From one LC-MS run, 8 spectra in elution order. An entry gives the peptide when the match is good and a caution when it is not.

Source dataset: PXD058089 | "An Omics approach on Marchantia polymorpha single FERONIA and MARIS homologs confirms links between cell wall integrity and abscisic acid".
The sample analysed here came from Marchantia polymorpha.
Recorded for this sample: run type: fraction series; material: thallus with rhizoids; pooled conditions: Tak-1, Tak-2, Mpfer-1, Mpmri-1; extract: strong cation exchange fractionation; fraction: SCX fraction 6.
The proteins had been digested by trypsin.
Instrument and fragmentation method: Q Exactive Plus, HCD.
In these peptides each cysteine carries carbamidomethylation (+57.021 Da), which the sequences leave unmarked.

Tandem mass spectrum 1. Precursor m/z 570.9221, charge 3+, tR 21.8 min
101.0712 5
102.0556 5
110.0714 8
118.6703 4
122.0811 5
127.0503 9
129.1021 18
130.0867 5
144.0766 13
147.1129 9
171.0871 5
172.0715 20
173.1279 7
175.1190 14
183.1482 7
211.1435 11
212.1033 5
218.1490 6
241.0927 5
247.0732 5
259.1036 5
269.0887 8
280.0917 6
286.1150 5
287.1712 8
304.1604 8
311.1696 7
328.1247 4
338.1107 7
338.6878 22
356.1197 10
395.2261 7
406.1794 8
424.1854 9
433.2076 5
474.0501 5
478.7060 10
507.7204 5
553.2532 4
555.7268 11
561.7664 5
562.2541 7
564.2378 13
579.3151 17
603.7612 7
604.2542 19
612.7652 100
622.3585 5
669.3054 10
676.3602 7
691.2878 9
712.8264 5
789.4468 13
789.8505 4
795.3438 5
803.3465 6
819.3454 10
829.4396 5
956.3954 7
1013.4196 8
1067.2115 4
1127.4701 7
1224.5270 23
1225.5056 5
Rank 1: NGNSLPNGHQEEEER at M+1, secure, 99%
Ion assignments:
m/z 175.1190: y1
m/z 304.1604: y2
m/z 433.2076: y3
m/z 562.2541: y4
m/z 691.2878: y5
m/z 819.3454: y6
m/z 956.3954: y7
m/z 478.7060: y7++
m/z 1013.4196: y8
m/z 1127.4701: y9
m/z 564.2378: y9++
m/z 1224.5270: y10
m/z 612.7652: y10++
m/z 669.3054: y11++
m/z 712.8264: y12++
m/z 172.0715: b2
m/z 286.1150: b3
m/z 555.7268: y9-NH3++
m/z 603.7612: y10-H2O++
m/z 604.2542: y10-NH3++
m/z 789.8505: y14-NH3++
m/z 269.0887: b3-NH3
m/z 356.1197: b4-NH3
m/z 144.0766: a2
m/z 183.1482: int(LP-CO)
m/z 211.1435: int(LP)
m/z 212.1033: int(PN)
m/z 241.0927: int(GNS-H2O)
m/z 259.1036: int(GNS)
m/z 101.0712: immonium Q
m/z 102.0556: immonium E
m/z 110.0714: immonium H

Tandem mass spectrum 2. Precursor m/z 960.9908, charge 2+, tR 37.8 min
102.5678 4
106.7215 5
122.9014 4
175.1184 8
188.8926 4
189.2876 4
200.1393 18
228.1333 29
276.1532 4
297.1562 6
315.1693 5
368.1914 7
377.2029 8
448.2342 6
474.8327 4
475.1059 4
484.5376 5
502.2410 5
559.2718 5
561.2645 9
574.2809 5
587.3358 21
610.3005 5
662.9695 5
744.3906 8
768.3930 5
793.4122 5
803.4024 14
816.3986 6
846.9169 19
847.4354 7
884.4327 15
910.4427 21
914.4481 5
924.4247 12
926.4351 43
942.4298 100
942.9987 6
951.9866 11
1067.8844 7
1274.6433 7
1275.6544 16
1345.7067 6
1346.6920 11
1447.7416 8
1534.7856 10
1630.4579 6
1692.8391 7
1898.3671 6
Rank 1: NLSASTATDTN(+0.98)QKPLTEK at M+1, uncertain, 60%; NLSASTATDTNQ(+0.98)KPLTEK at M+1, outside chance, 25%; another sequence or form, outside chance, 15%
Ion assignments, taking the likeliest candidate:
m/z 276.1532: y2
m/z 377.2029: y3
m/z 587.3358: y5
m/z 1275.6544: y11
m/z 1346.6920: y12
m/z 1447.7416: y13
m/z 1534.7856: y14
m/z 803.4024: y15++
m/z 1692.8391: y16
m/z 846.9169: y16++
m/z 228.1333: b2
m/z 315.1693: b3
m/z 574.2809: b6
m/z 297.1562: b3-H2O
m/z 368.1914: b4-H2O
m/z 200.1393: a2
m/z 951.9866: parent-NH3++

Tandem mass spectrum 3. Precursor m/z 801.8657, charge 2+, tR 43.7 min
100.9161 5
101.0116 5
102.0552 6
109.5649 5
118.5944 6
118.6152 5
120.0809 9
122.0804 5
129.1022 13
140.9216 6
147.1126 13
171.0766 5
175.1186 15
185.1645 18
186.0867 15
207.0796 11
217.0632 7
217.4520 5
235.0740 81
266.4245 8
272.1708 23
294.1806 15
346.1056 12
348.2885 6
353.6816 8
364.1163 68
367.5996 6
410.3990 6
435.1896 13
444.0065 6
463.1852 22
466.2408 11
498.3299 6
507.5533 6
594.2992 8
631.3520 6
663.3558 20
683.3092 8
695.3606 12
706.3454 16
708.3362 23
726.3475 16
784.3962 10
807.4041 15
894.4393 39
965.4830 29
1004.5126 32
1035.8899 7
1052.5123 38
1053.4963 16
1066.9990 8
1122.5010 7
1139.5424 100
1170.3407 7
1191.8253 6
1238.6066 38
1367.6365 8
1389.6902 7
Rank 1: M(+15.99)SEVSSASVNQSGFR at M+1, secure, 99%
Ion assignments:
m/z 175.1186: y1
m/z 466.2408: y4
m/z 594.2992: y5
m/z 708.3362: y6
m/z 807.4041: y7
m/z 894.4393: y8
m/z 965.4830: y9
m/z 1052.5123: y10
m/z 1139.5424: y11
m/z 1238.6066: y12
m/z 1367.6365: y13
m/z 235.0740: b2
m/z 364.1163: b3
m/z 463.1852: b4
m/z 1122.5010: y11-NH3
m/z 171.0766: b2-CH4SO
m/z 217.0632: b2-H2O
m/z 346.1056: b3-H2O
m/z 207.0796: a2
m/z 435.1896: a4
m/z 102.0552: immonium E
m/z 120.0809: immonium F

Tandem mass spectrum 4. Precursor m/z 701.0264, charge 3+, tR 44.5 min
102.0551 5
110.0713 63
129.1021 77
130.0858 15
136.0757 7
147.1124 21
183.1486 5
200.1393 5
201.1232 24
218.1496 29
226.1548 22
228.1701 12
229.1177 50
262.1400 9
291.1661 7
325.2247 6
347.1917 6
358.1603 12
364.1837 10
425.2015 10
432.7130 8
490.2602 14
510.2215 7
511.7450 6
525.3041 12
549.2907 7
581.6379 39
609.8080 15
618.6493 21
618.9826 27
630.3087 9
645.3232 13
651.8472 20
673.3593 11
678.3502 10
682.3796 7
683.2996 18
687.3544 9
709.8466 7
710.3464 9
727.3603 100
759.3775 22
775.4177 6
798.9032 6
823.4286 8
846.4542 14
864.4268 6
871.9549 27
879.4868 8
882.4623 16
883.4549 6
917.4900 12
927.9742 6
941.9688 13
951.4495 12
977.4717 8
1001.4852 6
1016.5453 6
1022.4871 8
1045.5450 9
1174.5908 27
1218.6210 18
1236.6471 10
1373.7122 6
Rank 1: VEEPKVEAPVASHPGPEEAK at M+1, secure, 99%
Ion assignments:
m/z 147.1124: y1
m/z 218.1496: y2
m/z 347.1917: y3
m/z 630.3087: y6
m/z 727.3603: y7
m/z 364.1837: y7++
m/z 864.4268: y8
m/z 432.7130: y8++
m/z 951.4495: y9
m/z 1022.4871: y10
m/z 511.7450: y10++
m/z 609.8080: y12++
m/z 645.3232: y13++
m/z 709.8466: y14++
m/z 759.3775: y15++
m/z 823.4286: y16++
m/z 871.9549: y17++
m/z 581.6379: y17+++
m/z 229.1177: b2
m/z 358.1603: b3
m/z 682.3796: b6
m/z 882.4623: b8
m/z 490.2602: b9++
m/z 1236.6471: b12
m/z 1373.7122: b13
m/z 687.3544: b13++
m/z 941.9688: b18++
m/z 977.4717: b19++
m/z 129.1021: y1-H2O
m/z 130.0858: y1-NH3
m/z 200.1393: y2-H2O
m/z 678.3502: b13-H2O++
m/z 201.1232: a2
m/z 226.1548: int(PK)
m/z 228.1701: int(KV)
m/z 325.2247: int(PKV)
m/z 510.2215: int(PGPEE)
m/z 525.3041: int(PKVEA)
m/z 102.0551: immonium E
m/z 110.0713: immonium H
m/z 710.3464: y14++ M+1

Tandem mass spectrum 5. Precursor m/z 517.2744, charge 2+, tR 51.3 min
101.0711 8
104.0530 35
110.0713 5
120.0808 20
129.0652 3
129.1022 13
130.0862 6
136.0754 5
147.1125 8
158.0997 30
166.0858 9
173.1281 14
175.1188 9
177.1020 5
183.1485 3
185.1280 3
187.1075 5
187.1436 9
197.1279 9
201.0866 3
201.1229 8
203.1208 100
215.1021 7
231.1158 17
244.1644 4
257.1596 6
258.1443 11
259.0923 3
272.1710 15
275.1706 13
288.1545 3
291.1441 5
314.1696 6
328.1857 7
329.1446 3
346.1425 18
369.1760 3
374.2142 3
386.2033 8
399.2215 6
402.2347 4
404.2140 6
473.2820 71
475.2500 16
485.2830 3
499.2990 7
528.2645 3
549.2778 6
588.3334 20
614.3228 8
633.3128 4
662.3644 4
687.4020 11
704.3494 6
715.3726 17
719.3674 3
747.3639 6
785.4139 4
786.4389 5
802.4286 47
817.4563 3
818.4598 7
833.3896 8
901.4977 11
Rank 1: MVDVLAEQK at M+1, secure, 99%
Ion assignments:
m/z 147.1125: y1
m/z 275.1706: y2
m/z 404.2140: y3
m/z 475.2500: y4
m/z 588.3334: y5
m/z 687.4020: y6
m/z 802.4286: y7
m/z 901.4977: y8
m/z 231.1158: b2
m/z 346.1425: b3
m/z 129.1022: y1-H2O
m/z 130.0862: y1-NH3
m/z 257.1596: y2-H2O
m/z 258.1443: y2-NH3
m/z 386.2033: y3-H2O
m/z 203.1208: a2
m/z 185.1280: int(LA)
m/z 187.1075: int(VD-CO)
m/z 201.0866: int(AE)
m/z 215.1021: int(VD)
m/z 314.1696: int(VDV)
m/z 328.1857: int(DVL)
m/z 329.1446: int(AEQ)
m/z 399.2215: int(DVLA)
m/z 101.0711: immonium Q
m/z 104.0530: immonium M

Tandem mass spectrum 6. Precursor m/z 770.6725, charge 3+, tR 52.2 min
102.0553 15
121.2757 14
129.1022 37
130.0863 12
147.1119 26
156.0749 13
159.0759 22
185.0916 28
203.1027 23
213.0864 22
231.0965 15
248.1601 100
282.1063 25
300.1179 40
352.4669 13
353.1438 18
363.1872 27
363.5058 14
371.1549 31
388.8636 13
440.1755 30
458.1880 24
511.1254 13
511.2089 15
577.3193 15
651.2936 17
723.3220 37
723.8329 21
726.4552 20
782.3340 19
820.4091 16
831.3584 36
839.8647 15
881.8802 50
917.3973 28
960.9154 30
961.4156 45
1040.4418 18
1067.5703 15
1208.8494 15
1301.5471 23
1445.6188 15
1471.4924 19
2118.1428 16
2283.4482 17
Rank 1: ETSASATSESGPSCHGWTIDTK at M+1, secure, 99%
Ion assignments:
m/z 147.1119: y1
m/z 248.1601: y2
m/z 363.1872: y3
m/z 577.3193: y5
m/z 820.4091: y7
m/z 651.2936: y11++
m/z 1445.6188: y13
m/z 723.3220: y13++
m/z 831.3584: y15++
m/z 881.8802: y16++
m/z 917.3973: y17++
m/z 960.9154: y18++
m/z 231.0965: b2
m/z 129.1022: y1-H2O
m/z 130.0863: y1-NH3
m/z 213.0864: b2-H2O
m/z 300.1179: b3-H2O
m/z 371.1549: b4-H2O
m/z 458.1880: b5-H2O
m/z 102.0553: a1
m/z 203.1027: a2
m/z 159.0759: int(SA)
m/z 185.0916: int(PS)
m/z 961.4156: y18++ M+1

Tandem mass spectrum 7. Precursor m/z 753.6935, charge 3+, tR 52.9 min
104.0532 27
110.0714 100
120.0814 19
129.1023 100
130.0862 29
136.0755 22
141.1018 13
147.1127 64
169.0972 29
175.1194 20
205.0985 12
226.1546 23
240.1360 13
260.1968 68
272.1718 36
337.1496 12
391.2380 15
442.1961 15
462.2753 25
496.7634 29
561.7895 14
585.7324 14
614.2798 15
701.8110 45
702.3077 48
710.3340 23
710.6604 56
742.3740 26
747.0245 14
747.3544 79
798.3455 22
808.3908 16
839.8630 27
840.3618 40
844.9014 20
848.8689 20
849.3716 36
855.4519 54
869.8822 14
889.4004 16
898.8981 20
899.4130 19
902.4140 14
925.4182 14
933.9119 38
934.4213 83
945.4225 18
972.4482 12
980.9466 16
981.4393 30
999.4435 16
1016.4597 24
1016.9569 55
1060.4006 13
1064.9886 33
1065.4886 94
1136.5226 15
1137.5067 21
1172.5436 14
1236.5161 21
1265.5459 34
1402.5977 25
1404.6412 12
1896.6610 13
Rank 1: KPAASDTAIHEDDDETVAMIK at M+2, secure, 99%
Ion assignments:
m/z 147.1127: y1
m/z 260.1968: y2
m/z 391.2380: y3
m/z 462.2753: y4
m/z 1136.5226: y10
m/z 1265.5459: y11
m/z 1402.5977: y12
m/z 701.8110: y12++
m/z 945.4225: y17++
m/z 980.9466: y18++
m/z 1016.4597: y19++
m/z 1064.9886: y20++
m/z 226.1546: b2
m/z 742.3740: b8
m/z 855.4519: b9
m/z 496.7634: b10++
m/z 798.3455: b15++
m/z 848.8689: b16++
m/z 933.9119: b18++
m/z 999.4435: b19++
m/z 129.1023: y1-H2O
m/z 130.0862: y1-NH3
m/z 839.8630: b16-H2O++
m/z 840.3618: b16-NH3++
m/z 889.4004: b17-H2O++
m/z 925.4182: b18-NH3++
m/z 747.0245: parent-H2O+++
m/z 747.3544: parent-NH3+++
m/z 141.1018: int(PA-CO)
m/z 169.0972: int(PA)
m/z 240.1360: int(PAA)
m/z 442.1961: int(PAASD)
m/z 104.0532: immonium M
m/z 110.0714: immonium H
m/z 702.3077: y12++ M+1
m/z 849.3716: b16++ M+1
m/z 934.4213: b18++ M+1
m/z 1016.9569: y19++ M+1
m/z 1065.4886: y20++ M+1

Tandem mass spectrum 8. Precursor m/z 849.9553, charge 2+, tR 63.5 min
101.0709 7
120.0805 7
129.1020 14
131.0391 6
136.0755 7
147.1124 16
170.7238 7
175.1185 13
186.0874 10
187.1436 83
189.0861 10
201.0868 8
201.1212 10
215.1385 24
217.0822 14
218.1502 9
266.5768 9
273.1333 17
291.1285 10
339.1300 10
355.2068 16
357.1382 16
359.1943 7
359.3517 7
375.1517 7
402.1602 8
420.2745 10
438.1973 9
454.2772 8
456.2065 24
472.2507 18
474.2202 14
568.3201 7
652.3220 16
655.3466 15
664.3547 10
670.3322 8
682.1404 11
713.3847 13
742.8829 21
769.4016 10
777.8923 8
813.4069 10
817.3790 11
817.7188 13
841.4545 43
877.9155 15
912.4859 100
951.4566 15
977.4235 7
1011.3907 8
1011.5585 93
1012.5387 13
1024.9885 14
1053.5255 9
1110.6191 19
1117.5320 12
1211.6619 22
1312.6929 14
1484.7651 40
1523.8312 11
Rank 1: TIN(+0.98)GTTVVASVSNVHAK, probable, 90%
Ion assignments:
m/z 147.1124: y1
m/z 218.1502: y2
m/z 355.2068: y3
m/z 454.2772: y4
m/z 568.3201: y5
m/z 655.3466: y6
m/z 841.4545: y8
m/z 912.4859: y9
m/z 1011.5585: y10
m/z 1110.6191: y11
m/z 1211.6619: y12
m/z 1484.7651: y15
m/z 742.8829: y15++
m/z 215.1385: b2
m/z 129.1020: y1-H2O
m/z 201.1212: y2-NH3
m/z 670.3322: b7-H2O
m/z 769.4016: b8-H2O
m/z 187.1436: a2
m/z 359.1943: int(GTTV)
m/z 375.1517: int(N(+0.98)GTT)